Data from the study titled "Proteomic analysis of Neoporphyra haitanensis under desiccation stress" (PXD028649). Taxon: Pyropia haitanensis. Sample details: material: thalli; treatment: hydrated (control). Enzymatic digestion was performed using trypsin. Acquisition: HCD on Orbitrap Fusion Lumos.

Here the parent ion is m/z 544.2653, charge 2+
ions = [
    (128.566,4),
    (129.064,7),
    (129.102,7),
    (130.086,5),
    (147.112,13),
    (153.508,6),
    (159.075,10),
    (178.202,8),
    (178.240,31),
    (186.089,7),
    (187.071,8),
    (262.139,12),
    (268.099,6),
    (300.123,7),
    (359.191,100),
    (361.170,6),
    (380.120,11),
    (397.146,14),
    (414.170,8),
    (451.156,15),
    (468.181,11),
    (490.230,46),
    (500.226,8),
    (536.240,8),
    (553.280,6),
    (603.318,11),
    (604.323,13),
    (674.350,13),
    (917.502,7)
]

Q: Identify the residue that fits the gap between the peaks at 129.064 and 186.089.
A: It works out to 57.025, which fits glycine (G) (residue mass 57.021).

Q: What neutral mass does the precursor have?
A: That works out to 1086.516 Da: (m/z − 1.00728) × 2.

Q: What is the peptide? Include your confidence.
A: AGGNNAIMPDK (99%)

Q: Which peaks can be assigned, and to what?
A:
129.06,b2
129.10,y1-H2O
130.09,y1-NH3
147.11,y1
186.09,b3
262.14,y2
359.19,y3
397.15,b5-NH3
414.17,b5
468.18,b6-NH3
490.23,y4
500.23,y10-NH3^2
603.32,y5
674.35,y6